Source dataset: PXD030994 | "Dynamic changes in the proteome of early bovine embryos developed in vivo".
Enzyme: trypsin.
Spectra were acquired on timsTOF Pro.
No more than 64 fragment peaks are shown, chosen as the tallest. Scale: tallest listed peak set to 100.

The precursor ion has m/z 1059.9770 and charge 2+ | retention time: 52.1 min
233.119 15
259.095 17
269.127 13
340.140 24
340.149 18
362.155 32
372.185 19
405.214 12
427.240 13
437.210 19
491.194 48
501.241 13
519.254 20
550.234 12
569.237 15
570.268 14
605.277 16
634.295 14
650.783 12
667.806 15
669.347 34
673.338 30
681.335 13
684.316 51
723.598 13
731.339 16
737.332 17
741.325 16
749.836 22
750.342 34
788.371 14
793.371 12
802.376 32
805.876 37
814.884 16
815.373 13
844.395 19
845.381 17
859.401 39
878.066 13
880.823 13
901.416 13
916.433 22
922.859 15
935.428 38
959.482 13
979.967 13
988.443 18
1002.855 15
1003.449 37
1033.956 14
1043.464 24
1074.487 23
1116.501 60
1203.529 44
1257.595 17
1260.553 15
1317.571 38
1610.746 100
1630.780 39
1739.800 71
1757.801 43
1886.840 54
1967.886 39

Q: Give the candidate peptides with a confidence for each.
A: LYQGGPGGGGGSGASGGPTIEEVD
P(correct): 99%
Other contenders: none found

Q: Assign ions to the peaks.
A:
- 362.155: y3
- 491.194: y4
- 802.376: y7
- 859.401: y8
- 916.433: y9
- 1003.449: y10
- 1074.487: y11
- 405.214: b3
- 519.254: b5
- 673.338: b7
- 844.395: b10
- 901.416: b11
- 988.443: b12
- 1116.501: b14
- 1203.529: b15
- 1260.553: b16
- 1317.571: b17
- 1757.801: b21
- 1886.840: b22
- 501.241: b5-H2O
- 1610.746: b20-H2O
- 1739.800: b21-H2O
- 1967.886: b23-H2O
- 669.347: internal PTIEEV

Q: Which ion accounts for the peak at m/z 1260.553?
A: Peak m/z 1260.553 -> b16: the first 16 residues (LYQGGPGGGGGSGASG), charge 1+.

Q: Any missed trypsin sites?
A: No.

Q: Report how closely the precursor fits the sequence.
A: Since the calculated m/z is 1059.9824, the error works out to -5.1 ppm.

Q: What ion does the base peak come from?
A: What appears at m/z 1610.746 is b20-H2O, namely the first 20 residues (LYQGGPGGGGGSGASGGPTI), charge 1+ after loss of water.